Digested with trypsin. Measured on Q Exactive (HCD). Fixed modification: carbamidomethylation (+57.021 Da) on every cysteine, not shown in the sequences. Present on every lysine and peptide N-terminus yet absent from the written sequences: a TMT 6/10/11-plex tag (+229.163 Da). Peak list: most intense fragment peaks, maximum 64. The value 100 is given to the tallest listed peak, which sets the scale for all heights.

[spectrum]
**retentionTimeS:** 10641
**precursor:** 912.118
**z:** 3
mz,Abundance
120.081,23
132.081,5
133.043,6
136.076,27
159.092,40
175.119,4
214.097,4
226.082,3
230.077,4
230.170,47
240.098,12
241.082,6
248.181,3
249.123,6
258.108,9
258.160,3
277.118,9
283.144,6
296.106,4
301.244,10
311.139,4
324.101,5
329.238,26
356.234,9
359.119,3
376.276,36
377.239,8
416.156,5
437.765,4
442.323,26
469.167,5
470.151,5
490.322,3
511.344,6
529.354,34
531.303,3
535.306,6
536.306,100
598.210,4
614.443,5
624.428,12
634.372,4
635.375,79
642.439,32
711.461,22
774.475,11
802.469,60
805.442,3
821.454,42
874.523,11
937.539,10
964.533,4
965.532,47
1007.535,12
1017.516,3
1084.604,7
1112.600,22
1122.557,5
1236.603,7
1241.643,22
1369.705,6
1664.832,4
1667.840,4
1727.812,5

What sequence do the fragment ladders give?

The precursor appears at m/z 912.118 with charge 3+; its neutral mass is 2733.332 Da.

Stepping through the y ions from the C-terminus, beginning from water plus a proton (19.018):
y1 376.276: +357.258 = K(+229.16)
y2 536.306: +160.030 = C(+57.02)
y3 635.375: +99.069 = V
y4 821.454: +186.079 = W
y5 1007.535: +186.081 = W
y6 1122.557: +115.022 = D
y7 1236.603: +114.046 = N
Going from the last y ion to the whole peptide (MH+): 1497.74 = a gap, left open

For the b series, read from the N-terminus and start from a proton (1.007):
b1 329.238: +328.231 = V with the terminal +229.16
b2 442.323: +113.085 = L/I
b3 529.354: +87.031 = S
b4 642.439: +113.085 = L/I
b5 802.469: +160.030 = C(+57.02)
b6 965.532: +163.063 = Y
b7 1112.600: +147.068 = F
b8 1241.643: +129.043 = E
b9 1369.705: +128.062 = Q
b? 1727.812: +358.107 = a gap, left open

b 1369.705 plus y 1236.603 differs from the neutral mass plus two protons by 129.04 = E

Matched to VISICYFEQENDWWVCK, 2733.334 Da calc. The steps do not tell L from I, so the letters chosen there are not shown by the ladders.

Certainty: 99%
Identified fragments:
ion	m/z
F immonium	120.08
C(cam) immonium	133.04
Y immonium	136.08
W immonium	159.09
internal-ND	230.08
whole tag	230.17
internal-EQ-18	240.10
internal-FE-28	249.12
internal-EQ	258.11
internal-FE	277.12
internal-YF-28	283.14
internal-CY-28	296.11
a1	301.24
internal-YF	311.14
internal-CY	324.10
b1	329.24
internal-END	359.12
y1	376.28
internal-NDW	416.16
b2	442.32
b3-18	511.34
b3	529.35
y2	536.31
a4	614.44
b4-18	624.43
y3	635.38
b4	642.44
a5	774.48
b5	802.47
y4	821.45
a6	937.54
b6	965.53
y5	1007.54
a7	1084.60
b7	1112.60
y6	1122.56
y7	1236.60
b8	1241.64
b9	1369.71
b12	1727.81